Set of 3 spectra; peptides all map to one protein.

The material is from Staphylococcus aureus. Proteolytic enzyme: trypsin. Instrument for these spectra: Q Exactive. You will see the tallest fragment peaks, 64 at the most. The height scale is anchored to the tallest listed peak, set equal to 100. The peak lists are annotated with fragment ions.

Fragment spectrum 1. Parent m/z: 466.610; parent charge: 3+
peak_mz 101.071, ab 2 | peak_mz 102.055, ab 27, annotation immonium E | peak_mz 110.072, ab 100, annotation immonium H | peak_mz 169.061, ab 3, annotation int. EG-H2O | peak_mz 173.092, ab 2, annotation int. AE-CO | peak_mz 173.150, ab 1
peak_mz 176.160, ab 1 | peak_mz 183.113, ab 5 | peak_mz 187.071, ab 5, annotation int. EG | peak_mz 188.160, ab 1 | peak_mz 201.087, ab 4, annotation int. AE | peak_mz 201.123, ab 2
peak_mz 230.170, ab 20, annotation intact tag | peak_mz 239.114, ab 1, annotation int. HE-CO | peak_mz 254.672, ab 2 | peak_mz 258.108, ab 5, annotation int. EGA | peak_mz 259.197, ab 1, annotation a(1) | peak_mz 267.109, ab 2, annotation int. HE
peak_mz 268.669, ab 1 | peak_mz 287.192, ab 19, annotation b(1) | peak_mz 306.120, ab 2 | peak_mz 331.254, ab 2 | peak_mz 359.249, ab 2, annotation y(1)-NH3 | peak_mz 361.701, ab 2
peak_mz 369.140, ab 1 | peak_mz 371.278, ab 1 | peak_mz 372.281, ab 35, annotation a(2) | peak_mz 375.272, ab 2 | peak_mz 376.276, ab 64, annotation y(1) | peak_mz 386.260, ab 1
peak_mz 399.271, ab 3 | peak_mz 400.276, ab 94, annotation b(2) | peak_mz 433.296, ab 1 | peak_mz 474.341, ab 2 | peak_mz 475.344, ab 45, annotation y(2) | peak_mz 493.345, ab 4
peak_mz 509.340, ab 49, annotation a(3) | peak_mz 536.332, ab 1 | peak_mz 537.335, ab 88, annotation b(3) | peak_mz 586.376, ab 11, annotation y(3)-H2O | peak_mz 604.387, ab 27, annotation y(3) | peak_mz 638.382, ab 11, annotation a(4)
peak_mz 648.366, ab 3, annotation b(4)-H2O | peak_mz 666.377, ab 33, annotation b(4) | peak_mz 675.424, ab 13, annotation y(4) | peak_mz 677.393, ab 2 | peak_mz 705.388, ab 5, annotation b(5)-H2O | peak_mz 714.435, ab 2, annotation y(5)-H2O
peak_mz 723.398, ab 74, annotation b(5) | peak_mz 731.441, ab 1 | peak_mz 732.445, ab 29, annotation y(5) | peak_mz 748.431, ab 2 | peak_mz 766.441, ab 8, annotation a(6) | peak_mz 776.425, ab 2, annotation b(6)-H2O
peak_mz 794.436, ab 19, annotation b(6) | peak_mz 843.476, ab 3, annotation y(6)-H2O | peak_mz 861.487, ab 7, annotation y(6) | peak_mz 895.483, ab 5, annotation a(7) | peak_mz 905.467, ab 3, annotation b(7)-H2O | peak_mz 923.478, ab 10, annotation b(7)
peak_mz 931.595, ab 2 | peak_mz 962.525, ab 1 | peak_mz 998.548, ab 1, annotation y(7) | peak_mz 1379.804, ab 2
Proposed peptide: [TMT6plex]-GIHEGAEVK[TMT6plex] (prob. 99%)

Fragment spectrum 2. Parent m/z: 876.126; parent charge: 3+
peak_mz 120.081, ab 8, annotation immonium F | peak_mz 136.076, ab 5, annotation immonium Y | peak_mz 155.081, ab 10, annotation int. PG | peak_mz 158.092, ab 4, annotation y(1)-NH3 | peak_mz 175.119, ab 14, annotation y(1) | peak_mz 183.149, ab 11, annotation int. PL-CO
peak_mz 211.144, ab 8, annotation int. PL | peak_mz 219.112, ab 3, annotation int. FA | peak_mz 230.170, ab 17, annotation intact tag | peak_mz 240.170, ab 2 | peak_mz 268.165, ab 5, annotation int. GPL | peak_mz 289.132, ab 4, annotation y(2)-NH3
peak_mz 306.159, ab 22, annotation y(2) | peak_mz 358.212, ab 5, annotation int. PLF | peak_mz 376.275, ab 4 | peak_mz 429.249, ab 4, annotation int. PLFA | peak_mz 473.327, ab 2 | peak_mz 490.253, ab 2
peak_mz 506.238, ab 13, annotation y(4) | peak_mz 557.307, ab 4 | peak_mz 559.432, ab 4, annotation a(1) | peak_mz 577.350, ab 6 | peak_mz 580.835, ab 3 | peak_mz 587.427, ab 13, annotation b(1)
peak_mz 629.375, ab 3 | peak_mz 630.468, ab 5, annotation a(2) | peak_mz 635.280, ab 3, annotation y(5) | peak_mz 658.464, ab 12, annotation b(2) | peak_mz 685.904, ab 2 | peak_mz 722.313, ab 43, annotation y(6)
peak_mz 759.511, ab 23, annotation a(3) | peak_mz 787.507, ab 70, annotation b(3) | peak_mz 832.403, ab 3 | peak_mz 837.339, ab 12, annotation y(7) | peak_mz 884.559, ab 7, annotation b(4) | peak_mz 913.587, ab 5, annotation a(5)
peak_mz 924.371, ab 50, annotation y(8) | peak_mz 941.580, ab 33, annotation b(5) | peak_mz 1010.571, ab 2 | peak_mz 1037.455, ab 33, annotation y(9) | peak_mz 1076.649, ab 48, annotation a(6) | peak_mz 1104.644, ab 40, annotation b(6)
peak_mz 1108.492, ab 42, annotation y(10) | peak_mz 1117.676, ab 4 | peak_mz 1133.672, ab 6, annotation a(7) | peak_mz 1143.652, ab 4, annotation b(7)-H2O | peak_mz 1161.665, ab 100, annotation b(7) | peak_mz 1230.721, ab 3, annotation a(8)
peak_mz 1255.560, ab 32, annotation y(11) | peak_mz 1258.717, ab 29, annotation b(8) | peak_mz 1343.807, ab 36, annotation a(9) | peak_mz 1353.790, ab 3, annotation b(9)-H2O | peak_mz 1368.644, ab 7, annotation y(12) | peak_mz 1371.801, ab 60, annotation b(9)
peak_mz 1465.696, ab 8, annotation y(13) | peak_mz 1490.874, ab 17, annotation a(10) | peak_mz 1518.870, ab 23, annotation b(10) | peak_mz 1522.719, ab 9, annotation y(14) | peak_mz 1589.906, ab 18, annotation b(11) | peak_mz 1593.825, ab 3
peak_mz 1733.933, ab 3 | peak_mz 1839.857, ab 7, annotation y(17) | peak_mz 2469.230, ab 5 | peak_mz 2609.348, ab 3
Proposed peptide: [TMT6plex]-K[TMT6plex]AEPGYGPLFAISDSEAEMR (prob. 99%)

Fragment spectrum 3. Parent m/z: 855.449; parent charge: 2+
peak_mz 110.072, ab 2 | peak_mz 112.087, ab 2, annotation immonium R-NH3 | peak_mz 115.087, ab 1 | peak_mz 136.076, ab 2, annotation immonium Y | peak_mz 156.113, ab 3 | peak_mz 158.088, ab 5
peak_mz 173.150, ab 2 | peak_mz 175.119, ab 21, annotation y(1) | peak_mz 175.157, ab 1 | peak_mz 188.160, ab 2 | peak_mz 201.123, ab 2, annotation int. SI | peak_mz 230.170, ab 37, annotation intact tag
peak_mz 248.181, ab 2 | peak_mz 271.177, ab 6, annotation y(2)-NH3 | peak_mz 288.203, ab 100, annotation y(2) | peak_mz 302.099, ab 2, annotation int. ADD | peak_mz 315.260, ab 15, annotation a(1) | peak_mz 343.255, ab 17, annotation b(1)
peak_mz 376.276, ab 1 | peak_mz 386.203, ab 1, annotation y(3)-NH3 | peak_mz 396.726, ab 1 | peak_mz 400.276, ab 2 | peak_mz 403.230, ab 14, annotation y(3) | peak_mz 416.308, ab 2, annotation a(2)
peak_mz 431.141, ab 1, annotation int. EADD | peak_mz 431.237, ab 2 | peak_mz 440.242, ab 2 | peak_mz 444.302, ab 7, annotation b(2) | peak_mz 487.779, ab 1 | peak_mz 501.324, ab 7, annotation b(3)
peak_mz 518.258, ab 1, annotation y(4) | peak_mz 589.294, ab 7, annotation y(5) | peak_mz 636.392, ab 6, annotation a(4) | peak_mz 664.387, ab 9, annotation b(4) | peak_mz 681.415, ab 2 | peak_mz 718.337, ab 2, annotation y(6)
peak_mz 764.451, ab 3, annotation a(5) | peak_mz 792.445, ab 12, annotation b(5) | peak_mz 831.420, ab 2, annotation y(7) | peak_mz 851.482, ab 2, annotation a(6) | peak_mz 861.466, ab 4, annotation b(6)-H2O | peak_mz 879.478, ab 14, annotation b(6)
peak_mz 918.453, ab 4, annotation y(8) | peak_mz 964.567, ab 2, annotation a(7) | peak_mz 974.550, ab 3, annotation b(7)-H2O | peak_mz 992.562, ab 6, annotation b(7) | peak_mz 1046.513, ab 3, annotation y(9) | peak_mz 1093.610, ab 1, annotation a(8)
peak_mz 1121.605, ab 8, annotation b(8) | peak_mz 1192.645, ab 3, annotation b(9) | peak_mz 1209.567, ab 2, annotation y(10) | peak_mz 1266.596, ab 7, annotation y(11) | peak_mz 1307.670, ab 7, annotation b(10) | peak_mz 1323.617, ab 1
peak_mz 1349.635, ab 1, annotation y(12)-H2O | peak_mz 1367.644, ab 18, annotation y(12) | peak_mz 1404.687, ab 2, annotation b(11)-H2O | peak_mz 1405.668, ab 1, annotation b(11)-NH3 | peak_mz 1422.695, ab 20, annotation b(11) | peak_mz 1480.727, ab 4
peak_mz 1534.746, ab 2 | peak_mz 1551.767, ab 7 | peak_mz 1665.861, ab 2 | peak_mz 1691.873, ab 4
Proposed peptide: [TMT6plex]-ITGYQSIEADDIR (prob. 99%)

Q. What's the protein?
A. Putative formate dehydrogenase SAV2309 (SAV2309, Q931G2).

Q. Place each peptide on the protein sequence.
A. KAEPGYGPLFAISDSEAEMR (234-253), ITGYQSIEADDIR (602-614), GIHEGAEVK (864-872).

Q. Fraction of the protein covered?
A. Coverage by residue: 42 of 984 (4%).